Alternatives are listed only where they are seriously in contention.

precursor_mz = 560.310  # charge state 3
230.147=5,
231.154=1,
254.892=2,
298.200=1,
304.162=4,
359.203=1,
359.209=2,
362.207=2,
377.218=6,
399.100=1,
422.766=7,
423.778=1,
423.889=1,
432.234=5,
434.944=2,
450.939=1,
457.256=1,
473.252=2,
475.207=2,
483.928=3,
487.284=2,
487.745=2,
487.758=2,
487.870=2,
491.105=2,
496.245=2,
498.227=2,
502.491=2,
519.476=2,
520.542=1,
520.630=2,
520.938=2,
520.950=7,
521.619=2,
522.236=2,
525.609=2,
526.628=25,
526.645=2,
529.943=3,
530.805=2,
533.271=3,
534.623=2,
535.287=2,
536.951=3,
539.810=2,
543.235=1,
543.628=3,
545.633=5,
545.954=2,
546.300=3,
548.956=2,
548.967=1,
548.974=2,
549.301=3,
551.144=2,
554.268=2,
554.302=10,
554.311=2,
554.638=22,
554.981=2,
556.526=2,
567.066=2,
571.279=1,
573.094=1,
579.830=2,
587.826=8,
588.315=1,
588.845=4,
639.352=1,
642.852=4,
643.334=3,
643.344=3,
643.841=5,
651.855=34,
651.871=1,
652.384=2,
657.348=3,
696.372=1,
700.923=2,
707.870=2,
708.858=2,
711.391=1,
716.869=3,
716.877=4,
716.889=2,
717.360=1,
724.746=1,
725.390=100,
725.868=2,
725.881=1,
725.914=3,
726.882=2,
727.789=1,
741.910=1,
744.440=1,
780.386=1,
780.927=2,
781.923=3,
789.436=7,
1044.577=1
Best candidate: TKFQNSERKKAWR, confident
PTMs: none | Theoretical neutral mass: 1677.9063 Da | Bond coverage: 9 of 12 | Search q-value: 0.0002 | From protein: Nuclear protein 1 (Nupr1, Q9WTK0) | Protein positions: 68-80 | Taxon: Mus musculus | Order not shown by the fragments: A11-R13
Peak annotations:
y3: 432.234
y6^2: 422.766
y7^2: 487.284
y8^2: 530.805
y9^2: 587.826
y10^2: 651.855
y11^2: 725.390
y11^3: 483.928
y12^2: 789.436
y12^3: 526.628
b2: 230.147
b3: 377.218
b8^2: 496.245
y10-18^2: 642.852
y10-17^2: 643.344
y11-17^2: 716.877
y12-17^2: 780.927
b3-18: 359.209
b8-17^2: 487.745
parent-18^3: 554.302
parent-17^3: 554.638

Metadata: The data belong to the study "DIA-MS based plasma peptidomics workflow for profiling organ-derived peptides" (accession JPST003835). The sample was obtained from Mus musculus. Proteolytic digestion was not part of the sample preparation. Spectra from timsTOF HT.